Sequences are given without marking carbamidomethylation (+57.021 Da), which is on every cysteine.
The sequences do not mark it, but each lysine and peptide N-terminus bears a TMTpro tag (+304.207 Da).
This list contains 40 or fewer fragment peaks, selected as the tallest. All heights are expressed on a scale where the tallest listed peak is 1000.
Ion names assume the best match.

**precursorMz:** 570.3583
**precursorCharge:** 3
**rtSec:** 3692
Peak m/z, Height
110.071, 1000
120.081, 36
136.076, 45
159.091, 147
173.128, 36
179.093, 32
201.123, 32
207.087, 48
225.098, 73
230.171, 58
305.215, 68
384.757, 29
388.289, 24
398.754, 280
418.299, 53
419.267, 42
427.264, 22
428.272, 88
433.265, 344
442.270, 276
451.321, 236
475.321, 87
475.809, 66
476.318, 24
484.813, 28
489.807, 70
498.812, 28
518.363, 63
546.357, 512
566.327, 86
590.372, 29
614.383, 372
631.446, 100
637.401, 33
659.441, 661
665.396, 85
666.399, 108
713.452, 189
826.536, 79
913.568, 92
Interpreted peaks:
  110.07 Imm-H
  136.08 Imm-Y
  173.13 SL-CO internal
  201.12 SL internal
  207.09 HS-H2O internal
  225.10 HS internal
  305.22 cleaved tag
  398.75 b5(2+)
  418.30 b1
  433.27 b6-H2O(2+)
  442.27 b6(2+)
  451.32 y1
  475.32 b2
  489.81 b7-H2O(2+)
  498.81 b7(2+)
  518.36 a3
  546.36 b3
  614.38 y2
  631.45 a4
  659.44 b4
  713.45 y3
  826.54 y4
  913.57 y5
ID: LGAIHSLVYK (99%)
Mods: only the fixed ones
Formula: C68[13C]14H135N15[15N]4O19
Calculated mass: 1708.0533 Da
Precursor error: -0.1 ppm
Matched intensity: 84%
Bond coverage: 9 of 9
Source protein: Oligophrenin-1 (OPHN1, O60890)
Location: 482-491
Protein's organism: Homo sapiens
Neutral mass: 1708.053 Da
Residues the ladder does not order: none

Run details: Biological source: Homo sapiens. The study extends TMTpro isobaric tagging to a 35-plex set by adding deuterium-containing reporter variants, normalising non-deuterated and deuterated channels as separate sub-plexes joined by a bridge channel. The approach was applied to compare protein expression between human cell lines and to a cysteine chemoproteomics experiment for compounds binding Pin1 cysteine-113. Sample details: material: cells. Enzyme used for proteolysis: trypsin. Ion dissociation was performed by HCD.